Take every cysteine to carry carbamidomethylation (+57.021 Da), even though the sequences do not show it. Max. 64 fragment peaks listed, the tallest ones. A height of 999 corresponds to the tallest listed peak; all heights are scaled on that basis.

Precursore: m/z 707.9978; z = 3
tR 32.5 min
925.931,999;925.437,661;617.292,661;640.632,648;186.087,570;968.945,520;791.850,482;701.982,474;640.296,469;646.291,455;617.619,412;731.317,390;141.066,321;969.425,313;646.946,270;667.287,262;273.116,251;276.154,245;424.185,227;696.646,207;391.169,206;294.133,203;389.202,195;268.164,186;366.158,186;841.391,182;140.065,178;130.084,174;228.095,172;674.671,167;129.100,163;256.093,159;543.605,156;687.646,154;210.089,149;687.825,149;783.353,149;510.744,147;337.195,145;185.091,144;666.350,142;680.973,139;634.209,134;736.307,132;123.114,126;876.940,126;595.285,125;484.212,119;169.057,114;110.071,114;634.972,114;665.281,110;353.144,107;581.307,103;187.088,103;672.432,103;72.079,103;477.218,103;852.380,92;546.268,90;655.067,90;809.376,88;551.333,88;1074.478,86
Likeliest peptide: ANSPAVSIDGHENVPENDEK
Conf.: 90%
Formula: C87H136N26O36
Calculated mass: 2120.9611 Da
Precursor mass error: +5.0 ppm
Backbone bonds with an ion: 7 of 19
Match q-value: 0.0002
Source protein: Vignain (L484_018940, W9RJW0)
Measured neutral mass: 2120.972 Da
Stretches of unproven order: A1-N2, P4-A5, S7-V14, P15-E16, N17-D18, E19-K20
What each peak is:
925.931,999 = y17++ M+1;925.437,661 = y17++;617.292,661 = y17+++;640.632,648 = unassigned;186.087,570 = b2;968.945,520 = y18++;791.850,482 = y14++;701.982,474 = p-H2O+++;640.296,469 = unassigned;646.291,455 = unassigned;617.619,412 = unassigned;731.317,390 = y6;141.066,321 = unassigned;969.425,313 = unassigned;646.946,270 = unassigned;667.287,262 = unassigned;273.116,251 = b3;276.154,245 = y2;424.185,227 = b5-NH3;696.646,207 = unassigned;391.169,206 = unassigned;294.133,203 = unassigned;389.202,195 = unassigned;268.164,186 = int(PAV);366.158,186 = y6++;841.391,182 = y15++;140.065,178 = unassigned;130.084,174 = y1-NH3;228.095,172 = unassigned;674.671,167 = unassigned;129.100,163 = y1-H2O;256.093,159 = b3-NH3;543.605,156 = unassigned;687.646,154 = unassigned;210.089,149 = unassigned;687.825,149 = b14-NH3++;783.353,149 = unassigned;510.744,147 = unassigned;337.195,145 = unassigned;185.091,144 = unassigned;666.350,142 = unassigned;680.973,139 = unassigned;634.209,134 = unassigned;736.307,132 = unassigned;123.114,126 = unassigned;876.940,126 = unassigned;595.285,125 = unassigned;484.212,119 = unassigned;169.057,114 = unassigned;110.071,114 = H immonium;634.972,114 = unassigned;665.281,110 = unassigned;353.144,107 = b4-NH3;581.307,103 = unassigned;187.088,103 = y3-H2O++;672.432,103 = unassigned;72.079,103 = V immonium;477.218,103 = unassigned;852.380,92 = unassigned;546.268,90 = unassigned;655.067,90 = unassigned;809.376,88 = b16++;551.333,88 = unassigned;1074.478,86 = unassigned

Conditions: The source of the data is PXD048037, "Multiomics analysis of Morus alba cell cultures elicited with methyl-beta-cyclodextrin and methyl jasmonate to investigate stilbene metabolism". The sample was obtained from Morus alba. Conditions of this sample: material: suspension culture cells; extract: total protein, phenol extraction, tryptic digest; time: 24 h. For digestion, trypsin was used. The peptide ions were fragmented by CID; the mass spectrometer was 6550 iFunnel Q-TOF LC/MS.